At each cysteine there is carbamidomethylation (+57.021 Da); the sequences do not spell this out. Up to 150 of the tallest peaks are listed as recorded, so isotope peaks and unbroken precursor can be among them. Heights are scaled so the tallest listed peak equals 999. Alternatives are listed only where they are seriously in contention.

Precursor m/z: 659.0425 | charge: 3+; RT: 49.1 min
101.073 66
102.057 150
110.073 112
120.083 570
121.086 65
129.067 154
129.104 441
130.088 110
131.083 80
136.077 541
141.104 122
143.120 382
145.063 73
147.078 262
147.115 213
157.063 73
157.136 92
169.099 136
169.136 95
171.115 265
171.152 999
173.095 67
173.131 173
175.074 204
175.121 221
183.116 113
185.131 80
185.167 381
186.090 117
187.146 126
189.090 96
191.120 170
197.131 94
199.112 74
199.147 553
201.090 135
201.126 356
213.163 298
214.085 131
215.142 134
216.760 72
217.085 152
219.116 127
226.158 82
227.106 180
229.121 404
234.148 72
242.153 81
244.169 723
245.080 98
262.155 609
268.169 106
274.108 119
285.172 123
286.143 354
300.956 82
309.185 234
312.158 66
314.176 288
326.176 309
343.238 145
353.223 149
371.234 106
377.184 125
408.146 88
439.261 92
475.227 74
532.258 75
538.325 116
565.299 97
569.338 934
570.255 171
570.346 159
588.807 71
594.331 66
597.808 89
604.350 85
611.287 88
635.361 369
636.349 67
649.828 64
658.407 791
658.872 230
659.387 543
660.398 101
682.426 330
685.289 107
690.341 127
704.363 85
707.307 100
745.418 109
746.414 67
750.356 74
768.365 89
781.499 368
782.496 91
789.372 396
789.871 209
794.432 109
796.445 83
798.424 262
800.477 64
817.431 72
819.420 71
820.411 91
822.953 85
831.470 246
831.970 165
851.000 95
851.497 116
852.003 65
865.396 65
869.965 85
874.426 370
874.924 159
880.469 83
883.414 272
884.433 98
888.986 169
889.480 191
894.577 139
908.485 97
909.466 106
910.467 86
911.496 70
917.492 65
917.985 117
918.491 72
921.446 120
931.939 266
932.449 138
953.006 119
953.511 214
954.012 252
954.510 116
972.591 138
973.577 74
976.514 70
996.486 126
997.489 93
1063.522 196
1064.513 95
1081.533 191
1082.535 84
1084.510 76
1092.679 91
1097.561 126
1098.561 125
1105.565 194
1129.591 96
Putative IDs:
- VVDPDKNDPTIVIPEVPK 0.90
PTMs: none; Elemental formula: C89H147N21O29; Monoisotopic mass: 1974.0674 Da; Precursor mass error: +19.4 ppm; Source protein: WxL domain-containing protein (CKN69_04390, A0A7Z8D1A5); Location: 89-106; Protein's organism: Carnobacterium divergens; Precursor neutral mass: 1974.106 Da; Residues whose order the peaks leave open: P4-N7, P9-T10, P14-E15
Marked peaks: 171.152: a2, 569.338: y5, 244.169: y2, 199.147: b2, 129.104: y1-H2O, 781.499: y7, 682.426: y6, 326.176: int(PEV), 314.176: b3, 831.470: y15++, 147.115: y1, 1063.522: b10-H2O, 889.480: y16++ isotope, 1081.533: b10, 570.255: int(PDKND), 888.986: y16++, 831.970: y15++ isotope, 570.346: y5 isotope, 102.057: imm(E), 343.238: y3, 894.577: y8, 285.172: y5++, 538.325: y10-NH3++, 130.088: y1-NH3, 439.261: int(VIPE), 782.496: y7 isotope, 1092.679: y10, 597.808: b11++, 604.350: y11++, 822.953: y15-NH3++, 1082.535: b10 isotope, 880.469: y16-NH3++, 226.158: y2-H2O, 532.258: b10-H2O++, 588.807: b11-H2O++, 636.349: b6-H2O, 312.158: int(VDP)

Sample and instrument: Sample details: material: bacterial cells; medium: meat simulation medium; time: exponential growth phase. Proteins were subjected to digestion with trypsin. Note that the data were acquired on Q Exactive HF-X with HCD fragmentation.